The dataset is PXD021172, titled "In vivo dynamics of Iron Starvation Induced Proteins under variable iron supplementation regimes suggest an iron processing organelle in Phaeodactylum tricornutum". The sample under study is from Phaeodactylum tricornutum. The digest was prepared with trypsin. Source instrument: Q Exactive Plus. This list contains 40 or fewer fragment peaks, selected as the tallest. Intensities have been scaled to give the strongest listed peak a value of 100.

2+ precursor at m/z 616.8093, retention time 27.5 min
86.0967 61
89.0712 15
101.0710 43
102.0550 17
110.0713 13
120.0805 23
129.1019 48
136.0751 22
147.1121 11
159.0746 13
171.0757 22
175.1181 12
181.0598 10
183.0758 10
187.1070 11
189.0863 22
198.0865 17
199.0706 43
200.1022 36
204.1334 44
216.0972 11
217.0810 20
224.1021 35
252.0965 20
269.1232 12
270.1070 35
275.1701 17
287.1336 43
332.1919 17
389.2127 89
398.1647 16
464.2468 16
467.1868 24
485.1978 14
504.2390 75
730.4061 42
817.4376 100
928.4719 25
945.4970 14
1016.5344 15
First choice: ESAQSIIDGGAK[Carbamidomethyl]
Estimated confidence: 0.35
Next best: ESAQSIID[Carbamidomethyl]GGAK - 0.25
Positional isomers that this scan does not fully resolve.
Assigned peaks for the leading candidate: 817.4376 [y8+] | 389.2127 [y4+] | 504.2390 [y5+] | 86.0967 [imm L/I] | 204.1334 [y1+] | 101.0710 [imm Q] | 199.0706 [b2-H2O+] | 287.1336 [int(SAQ)] | 730.4061 [y7+] | 200.1022 [int(AQ)] | 270.1070 [b3-H2O+] | 928.4719 [y9-NH3+] | 189.0863 [a2+] | 217.0810 [b2+] | 275.1701 [y2+] | 102.0550 [a1+] | 198.0865 [int(QS-H2O)] | 332.1919 [y3+] | 464.2468 [y9-H2O++] | 398.1647 [b4-H2O+] | 1016.5344 [y10+] | 945.4970 [y9+] | 485.1978 [b5-H2O+] | 159.0746 [int(SA)] | 269.1232 [int(SAQ-H2O)] | 216.0972 [int(QS)] | 187.1070 [y1-NH3+]